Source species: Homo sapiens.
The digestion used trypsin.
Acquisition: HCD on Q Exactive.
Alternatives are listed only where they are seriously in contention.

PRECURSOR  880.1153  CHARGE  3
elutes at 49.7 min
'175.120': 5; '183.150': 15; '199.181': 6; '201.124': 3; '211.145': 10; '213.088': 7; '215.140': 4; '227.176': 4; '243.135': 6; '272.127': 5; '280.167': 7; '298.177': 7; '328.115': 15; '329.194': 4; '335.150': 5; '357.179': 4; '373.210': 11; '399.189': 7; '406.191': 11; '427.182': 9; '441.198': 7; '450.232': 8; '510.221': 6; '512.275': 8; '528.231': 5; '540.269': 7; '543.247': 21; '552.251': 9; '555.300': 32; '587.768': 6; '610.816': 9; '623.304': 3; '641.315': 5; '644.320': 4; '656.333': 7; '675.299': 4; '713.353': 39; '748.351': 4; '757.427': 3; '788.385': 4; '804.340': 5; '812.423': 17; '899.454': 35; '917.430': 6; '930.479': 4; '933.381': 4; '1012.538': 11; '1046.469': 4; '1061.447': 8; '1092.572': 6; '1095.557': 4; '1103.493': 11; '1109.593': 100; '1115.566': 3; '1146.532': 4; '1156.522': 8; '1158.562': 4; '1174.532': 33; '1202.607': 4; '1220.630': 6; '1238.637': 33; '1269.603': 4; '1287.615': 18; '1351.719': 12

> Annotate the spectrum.
y1 +R (175.120) | y2 +C(cam) (335.150) | y3 +A (406.191) | y4 +H (543.247) | y4^2 (272.127) | y5 +I (656.333) | y6 +G (713.353) | y6^2 (357.179) | y7 +V (812.423) | y8 +S (899.454) | y8^2 (450.232) | y9 +L (1012.538) | y10 +P (1109.593) | y10^2 (555.300) | y11 +E (1238.637) | y12 +I (1351.719) | b2 +LP (211.145) | b4 +DN(deam) (441.198) | b5 +V (540.269) | b6 +T (641.315) | b7 +F (788.385) | b8 +E (917.430) | b9 +E (1046.469) | b10 +G (1103.493) | b11 +A (1174.532) | b12 +L (1287.615) | y10-NH3 (1092.572) | y11-H2O (1220.630) | y11-H2O^2 (610.816) | b6-H2O (623.304) | b11-H2O (1156.522) | b12-H2O (1269.603) | a2 (183.150) | a3 (298.177) | a5 (512.275) | a11 (1146.532) | int(LI-CO) (199.181) | int(VT) (201.124) | int(PD) (213.088) | int(IE-CO) (215.140) | int(LI) (227.176) | int(IE) (243.135) | int(PDN(deam)) (328.115) | int(PDN(deam)V) (427.182) | int(PDN(deam)VT) (528.231) | int(PDN(deam)VTF) (675.299)

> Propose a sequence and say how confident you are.
LPDN(deam)VTFEEGALIEPLSVGIHAC(cam)R
Probability: 85%
Next best: PLDN(deam)VTFEEGALIEPLSVGIHAC(cam)R [10%]

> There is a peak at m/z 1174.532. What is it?
m/z 1174.532 is b11: the first 11 residues (LPDNVTFEEGA), charge 1+.

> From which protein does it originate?
Sorbitol dehydrogenase (SORD, Q00796), residues 143 to 166.

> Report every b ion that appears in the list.
b2, b4, b5, b6, b7, b8, b9, b10, b11 and b12.

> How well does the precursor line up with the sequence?
The error is +5.0 ppm, given a calculated m/z of 880.1109.